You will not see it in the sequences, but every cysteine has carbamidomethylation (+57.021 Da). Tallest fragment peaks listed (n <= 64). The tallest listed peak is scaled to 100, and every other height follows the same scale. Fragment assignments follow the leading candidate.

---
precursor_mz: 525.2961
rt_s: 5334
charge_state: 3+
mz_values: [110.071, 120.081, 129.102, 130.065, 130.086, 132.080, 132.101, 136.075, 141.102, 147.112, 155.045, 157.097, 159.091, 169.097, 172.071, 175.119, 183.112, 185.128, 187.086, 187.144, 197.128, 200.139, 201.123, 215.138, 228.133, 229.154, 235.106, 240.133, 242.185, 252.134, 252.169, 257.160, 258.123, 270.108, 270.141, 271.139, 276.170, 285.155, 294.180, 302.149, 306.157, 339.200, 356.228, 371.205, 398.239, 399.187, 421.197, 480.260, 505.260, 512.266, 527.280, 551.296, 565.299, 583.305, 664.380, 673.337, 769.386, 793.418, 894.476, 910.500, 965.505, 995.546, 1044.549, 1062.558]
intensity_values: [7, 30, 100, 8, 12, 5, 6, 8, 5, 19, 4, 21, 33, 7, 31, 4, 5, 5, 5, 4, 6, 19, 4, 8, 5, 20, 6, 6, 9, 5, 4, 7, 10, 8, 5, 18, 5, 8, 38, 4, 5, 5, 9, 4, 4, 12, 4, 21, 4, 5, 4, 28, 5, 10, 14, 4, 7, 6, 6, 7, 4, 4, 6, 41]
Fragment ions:
120.081  immonium F
129.102  a2
130.086  y1-NH3
141.102  internal PA-CO
147.112  y1
157.097  b2
159.091  immonium W
169.097  internal PA
172.071  internal GN
185.128  internal IA
200.139  internal NI-CO
228.133  internal NI
242.185  internal IK
258.123  internal AW
271.139  b3
276.170  y2-H2O
285.155  internal GNI
294.180  y2
356.228  internal NIK
371.205  internal IAW
398.239  internal KPAT
399.187  internal PATE
480.260  y3
551.296  y4
583.305  internal PATEIA
664.380  y5
793.418  y6
894.476  y7
910.500  b9
965.505  y8
1044.549  y9-H2O
1062.558  y9
Possible peptides:
#1 VGNIKPATEIAWFK (0.99)
Molecular formula: C75H116N18O19
Monoisotopic mass: 1572.8664 Da
Bonds covered: 11 of 13
Protein's organism: Danio rerio
Measured neutral mass: 1572.866 Da

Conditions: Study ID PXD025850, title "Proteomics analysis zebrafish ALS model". The biological material was derived from Danio rerio. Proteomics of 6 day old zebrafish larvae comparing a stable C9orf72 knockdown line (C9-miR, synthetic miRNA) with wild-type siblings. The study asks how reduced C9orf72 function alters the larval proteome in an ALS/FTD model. Larvae lysed, TCA/acetone precipitation, urea, DTT reduction, iodoacetamide alkylation, trypsin digestion, C18 ZipTip cleanup; Easy-nLC II nanoLC on C18 column coupled to Q Exactive, data-dependent top17, 140 min gradient. The protein sample was treated with trypsin for digestion. MS/MS acquired on Q Exactive.